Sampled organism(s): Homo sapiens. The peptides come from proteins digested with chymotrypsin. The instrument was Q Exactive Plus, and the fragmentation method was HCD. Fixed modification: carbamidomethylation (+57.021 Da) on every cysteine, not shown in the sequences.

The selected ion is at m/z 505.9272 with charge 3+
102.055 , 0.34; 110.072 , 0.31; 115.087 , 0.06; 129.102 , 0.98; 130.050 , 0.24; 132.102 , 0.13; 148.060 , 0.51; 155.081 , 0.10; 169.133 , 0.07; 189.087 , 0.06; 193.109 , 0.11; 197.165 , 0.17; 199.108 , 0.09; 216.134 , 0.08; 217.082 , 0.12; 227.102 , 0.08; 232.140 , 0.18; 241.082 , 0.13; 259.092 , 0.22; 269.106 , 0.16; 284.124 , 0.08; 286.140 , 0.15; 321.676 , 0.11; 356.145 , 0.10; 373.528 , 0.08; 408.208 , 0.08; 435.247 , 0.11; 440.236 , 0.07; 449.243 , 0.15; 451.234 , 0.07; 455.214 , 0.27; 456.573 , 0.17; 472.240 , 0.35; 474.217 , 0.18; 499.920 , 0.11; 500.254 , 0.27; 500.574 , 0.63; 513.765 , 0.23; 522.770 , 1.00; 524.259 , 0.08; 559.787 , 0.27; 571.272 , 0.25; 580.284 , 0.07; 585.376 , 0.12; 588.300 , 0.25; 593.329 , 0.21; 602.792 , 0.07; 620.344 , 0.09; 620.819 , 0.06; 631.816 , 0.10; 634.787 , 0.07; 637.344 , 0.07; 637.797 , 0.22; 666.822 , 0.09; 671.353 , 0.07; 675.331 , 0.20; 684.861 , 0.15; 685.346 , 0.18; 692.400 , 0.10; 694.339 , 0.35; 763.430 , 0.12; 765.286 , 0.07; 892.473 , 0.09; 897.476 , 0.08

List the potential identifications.
KIDDIRKPGESEE (99%)

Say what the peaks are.
immonium E (102.055), y1-H2O (130.050), y1 (148.060), y2-H2O (259.092), int. PGE (284.124), b4-NH3 (455.214), b4 (472.240), precursor-H2O(3+) (499.920), precursor-NH3(3+) (500.254), y9-H2O(2+) (513.765), y9(2+) (522.770), y10-H2O(2+) (571.272), y10(2+) (580.284), b11(2+) (620.344), y11(2+) (637.797), b12(2+) (684.861), y12(2+) (694.339)

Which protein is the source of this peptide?
T-complex protein 1 subunit epsilon (CCT5, P48643), residues 529 to 541.

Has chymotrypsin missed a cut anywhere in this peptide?
Missed sites: 0.

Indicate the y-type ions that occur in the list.
y1, y9, y10, y11 and y12.